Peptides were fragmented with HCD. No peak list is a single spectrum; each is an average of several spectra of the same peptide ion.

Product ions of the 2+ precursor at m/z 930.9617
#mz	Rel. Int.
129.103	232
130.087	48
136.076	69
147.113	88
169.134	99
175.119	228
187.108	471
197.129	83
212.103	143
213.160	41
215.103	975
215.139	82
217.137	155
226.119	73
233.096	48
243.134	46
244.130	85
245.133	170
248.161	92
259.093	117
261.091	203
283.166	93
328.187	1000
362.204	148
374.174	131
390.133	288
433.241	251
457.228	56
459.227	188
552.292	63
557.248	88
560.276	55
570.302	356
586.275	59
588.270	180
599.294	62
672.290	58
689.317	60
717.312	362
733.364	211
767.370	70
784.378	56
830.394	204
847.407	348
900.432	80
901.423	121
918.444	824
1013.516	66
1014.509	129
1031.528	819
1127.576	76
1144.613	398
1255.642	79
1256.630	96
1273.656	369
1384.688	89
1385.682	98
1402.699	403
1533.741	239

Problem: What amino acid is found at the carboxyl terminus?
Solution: Lysine, symbol K.

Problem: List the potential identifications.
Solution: DVLMEEIIANYHANTK
Reliability: 99%

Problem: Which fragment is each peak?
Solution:
ion	m/z
y(1)-H2O	129.103
y(1)-NH3	130.087
imm. Y	136.076
y(1)	147.113
a(2)	187.108
int VL	213.160
b(2)	215.103
int EI-CO	215.139
int LM-CO	217.137
int ME-CO	233.096
int EI	243.134
int LM	245.133
y(2)	248.161
int EE	259.093
int ME	261.091
b(3)	328.187
y(3)	362.204
int LME	374.174
int MEE	390.133
y(4)	433.241
b(4)	459.227
y(5)-H2O	552.292
a(5)	560.276
y(5)	570.302
b(5)	588.270
a(6)	689.317
b(6)	717.312
y(6)	733.364
y(13)++	767.370
b(7)	830.394
y(7)	847.407
y(8)-H2O	900.432
y(8)-NH3	901.423
y(8)	918.444
y(9)-H2O	1013.516
y(9)	1031.528
y(10)-NH3	1127.576
y(10)	1144.613
y(11)-H2O	1255.642
y(11)-NH3	1256.630
y(11)	1273.656
y(12)-H2O	1384.688
y(12)-NH3	1385.682
y(12)	1402.699
y(13)	1533.741

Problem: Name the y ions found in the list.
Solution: y1, y2, y3, y4, y5, y6, y7, y8, y9, y10, y11, y12 and y13.

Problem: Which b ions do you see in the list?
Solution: b2, b3, b4, b5, b6 and b7.

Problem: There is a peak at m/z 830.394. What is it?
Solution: The peak at m/z 830.394 is the ion b(7), which here means the first 7 residues (DVLMEEI), charge 1+.